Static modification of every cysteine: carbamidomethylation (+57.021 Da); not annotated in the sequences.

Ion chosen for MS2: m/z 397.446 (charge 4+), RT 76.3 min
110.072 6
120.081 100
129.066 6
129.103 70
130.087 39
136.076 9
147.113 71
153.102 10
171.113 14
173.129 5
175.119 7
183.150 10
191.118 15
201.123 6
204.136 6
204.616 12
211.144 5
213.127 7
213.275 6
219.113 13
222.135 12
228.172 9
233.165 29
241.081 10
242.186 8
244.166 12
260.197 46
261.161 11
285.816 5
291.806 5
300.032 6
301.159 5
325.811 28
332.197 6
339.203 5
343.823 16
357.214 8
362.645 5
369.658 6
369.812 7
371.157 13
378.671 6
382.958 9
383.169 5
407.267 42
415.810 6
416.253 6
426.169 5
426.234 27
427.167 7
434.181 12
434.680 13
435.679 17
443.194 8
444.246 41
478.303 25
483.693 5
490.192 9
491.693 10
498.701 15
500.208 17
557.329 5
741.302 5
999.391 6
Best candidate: KVESLQEEIAFLK with an iron(III) ion in place of three protons (+52.911 Da) (unlocalised), high
Organism: Homo sapiens
Peak labels: 120.081 is immonium F | 129.103 is y1-H2O | 130.087 is y1-NH3 | 147.113 is y1 | 173.129 is internal SL-CO | 191.118 is internal AF-CO | 201.123 is internal SL | 204.136 is y3²⁺ | 211.144 is b2-NH3 | 219.113 is internal AF | 228.172 is b2 | 233.165 is internal FL-CO | 242.186 is y2-H2O | 260.197 is y2 | 261.161 is internal FL | 332.197 is internal IAF | 339.203 is b3-H2O | 357.214 is b3 | 407.267 is y3 | 416.253 is a4 | 426.234 is b4-H2O | 434.181 is b7²⁺ | 434.680 is b7²⁺ iso1 | 444.246 is b4 | 478.303 is y4 | 498.701 is b8²⁺ | 557.329 is b5

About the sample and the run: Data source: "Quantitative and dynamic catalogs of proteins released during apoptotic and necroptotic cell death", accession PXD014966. Derived from Homo sapiens. Sample details: time: 7 h; method: label-free. The protein sample was treated with trypsin for digestion. The spectra were recorded with HCD fragmentation.